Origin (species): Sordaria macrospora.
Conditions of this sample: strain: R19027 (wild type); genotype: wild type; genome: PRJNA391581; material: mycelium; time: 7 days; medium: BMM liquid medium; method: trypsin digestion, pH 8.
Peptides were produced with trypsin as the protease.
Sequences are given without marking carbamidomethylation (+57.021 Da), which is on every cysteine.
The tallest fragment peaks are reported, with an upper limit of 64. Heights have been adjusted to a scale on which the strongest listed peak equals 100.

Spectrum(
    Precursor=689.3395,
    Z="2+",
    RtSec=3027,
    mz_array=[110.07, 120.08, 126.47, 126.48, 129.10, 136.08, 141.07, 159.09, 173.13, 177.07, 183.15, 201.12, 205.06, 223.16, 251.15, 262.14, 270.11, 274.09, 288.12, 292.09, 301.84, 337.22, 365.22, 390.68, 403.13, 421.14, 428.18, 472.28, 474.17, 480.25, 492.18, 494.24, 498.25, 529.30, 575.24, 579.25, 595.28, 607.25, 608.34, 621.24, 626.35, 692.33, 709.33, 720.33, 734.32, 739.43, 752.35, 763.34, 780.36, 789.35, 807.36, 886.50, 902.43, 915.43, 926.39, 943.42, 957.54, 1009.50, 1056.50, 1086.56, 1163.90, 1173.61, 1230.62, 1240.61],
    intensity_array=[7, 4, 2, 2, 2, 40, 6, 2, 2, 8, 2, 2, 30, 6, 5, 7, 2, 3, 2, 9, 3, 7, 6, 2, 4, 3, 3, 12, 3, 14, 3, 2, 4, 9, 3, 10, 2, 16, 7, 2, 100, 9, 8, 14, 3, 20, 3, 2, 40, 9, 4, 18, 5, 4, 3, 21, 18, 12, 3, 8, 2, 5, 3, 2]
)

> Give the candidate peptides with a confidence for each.
M[Oxidation]GSEAFLPGPIDK - secure

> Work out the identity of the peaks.
120.08 [immonium F]; 129.10 [y1-H2O]; 141.07 [b2-CH4SO]; 177.07 [a2]; 205.06 [b2]; 262.14 [y2]; 270.11 [internal SEA-H2O]; 274.09 [b3-H2O]; 288.12 [internal SEA]; 292.09 [b3]; 365.22 [internal LPGP]; 403.13 [b4-H2O]; 421.14 [b4]; 428.18 [b5-CH4SO]; 472.28 [y4]; 474.17 [b5-H2O]; 480.25 [internal PGPID]; 492.18 [b5]; 529.30 [y5]; 575.24 [b6-CH4SO]; 608.34 [y6-H2O]; 621.24 [b6-H2O]; 626.35 [y6]; 734.32 [b7-H2O]; 739.43 [y7]; 886.50 [y8]; 957.54 [y9]; 1173.61 [y11]

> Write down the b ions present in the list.
b2, b3, b4 and b5.

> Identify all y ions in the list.
y2, y4, y5, y6, y7, y8, y9 and y11.

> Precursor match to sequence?
With a calculated m/z of 689.3396, the error comes to -0.1 ppm.